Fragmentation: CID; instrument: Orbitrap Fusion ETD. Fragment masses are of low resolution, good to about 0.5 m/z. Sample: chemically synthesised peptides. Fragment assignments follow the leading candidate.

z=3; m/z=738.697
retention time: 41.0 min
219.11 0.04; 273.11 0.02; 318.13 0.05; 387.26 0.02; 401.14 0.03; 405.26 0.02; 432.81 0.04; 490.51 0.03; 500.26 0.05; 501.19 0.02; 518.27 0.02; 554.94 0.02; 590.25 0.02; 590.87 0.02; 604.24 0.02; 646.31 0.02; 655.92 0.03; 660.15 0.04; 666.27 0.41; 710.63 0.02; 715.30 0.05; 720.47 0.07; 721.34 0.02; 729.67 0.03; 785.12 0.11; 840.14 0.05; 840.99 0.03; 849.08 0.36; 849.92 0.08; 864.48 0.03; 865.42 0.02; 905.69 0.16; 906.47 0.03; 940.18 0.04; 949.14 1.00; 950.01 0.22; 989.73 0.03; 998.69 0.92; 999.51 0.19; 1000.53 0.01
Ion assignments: 864.48: y7, 432.81: y7^2, 655.92: y11^2, 720.47: y12^2, 785.12: y13^2, 849.08: y14^2, 905.69: y15^2, 949.14: y16^2, 998.69: y17^2, 666.27: y17^3, 219.11: b2, 318.13: b3, 646.31: b6, 500.26: b5-18, 501.19: b5-18 iso1, 865.42: y7 iso1
Likeliest peptide: AFVSIQEEMAEDPLTYKSR
Confidence: 99%
Mods: none
Elemental formula: C97H152N24O33S
Explained intensity: 76%
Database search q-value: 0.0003
Precursor neutral mass: 2213.069 Da